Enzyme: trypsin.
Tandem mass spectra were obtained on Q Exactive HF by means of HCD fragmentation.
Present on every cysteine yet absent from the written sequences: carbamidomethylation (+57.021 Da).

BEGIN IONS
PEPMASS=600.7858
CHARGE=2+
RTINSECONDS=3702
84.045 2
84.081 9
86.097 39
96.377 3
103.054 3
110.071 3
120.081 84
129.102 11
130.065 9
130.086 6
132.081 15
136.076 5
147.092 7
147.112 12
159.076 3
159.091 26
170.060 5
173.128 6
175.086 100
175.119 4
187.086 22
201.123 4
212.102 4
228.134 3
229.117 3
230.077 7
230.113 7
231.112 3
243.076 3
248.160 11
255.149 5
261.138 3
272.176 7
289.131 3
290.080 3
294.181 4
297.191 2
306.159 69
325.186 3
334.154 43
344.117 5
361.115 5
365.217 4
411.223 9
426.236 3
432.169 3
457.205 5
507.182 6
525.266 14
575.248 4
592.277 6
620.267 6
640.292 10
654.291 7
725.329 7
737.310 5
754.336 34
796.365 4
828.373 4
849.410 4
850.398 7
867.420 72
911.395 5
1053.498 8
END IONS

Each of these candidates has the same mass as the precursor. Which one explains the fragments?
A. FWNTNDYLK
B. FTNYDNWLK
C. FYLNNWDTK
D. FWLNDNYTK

(D)
Per candidate, the matched b and y ions number 4 for A, 2 for B, 3 for C and 9 for D.

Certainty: near certain, 99%
Assigned peaks: 84.08 = Imm-K-NH3, 86.10 = Imm-L/I, 120.08 = Imm-F, 129.10 = y1-H2O, 130.09 = y1-NH3, 136.08 = Imm-Y, 147.11 = y1, 159.09 = Imm-W, 228.13 = LN internal, 230.08 = ND internal, 248.16 = y2, 306.16 = a2, 334.15 = b2, 344.12 = NDN internal, 411.22 = y3, 457.21 = LNDN internal, 507.18 = NDNY internal, 525.27 = y4, 592.28 = precursor-NH3 2+, 640.29 = y5, 737.31 = y6-NH3, 754.34 = y6, 849.41 = y7-H2O, 850.40 = y7-NH3, 867.42 = y7, 1053.50 = y8
Probable co-eluting peptide: AGTLTQSDIDAACEAFK, 3+, precursor 599.95. Ions: 230.11 = b3, 294.18 = y2, 365.22 = y3, 654.29 = y5, 725.33 = y6, 796.37 = y7, 911.40 = y8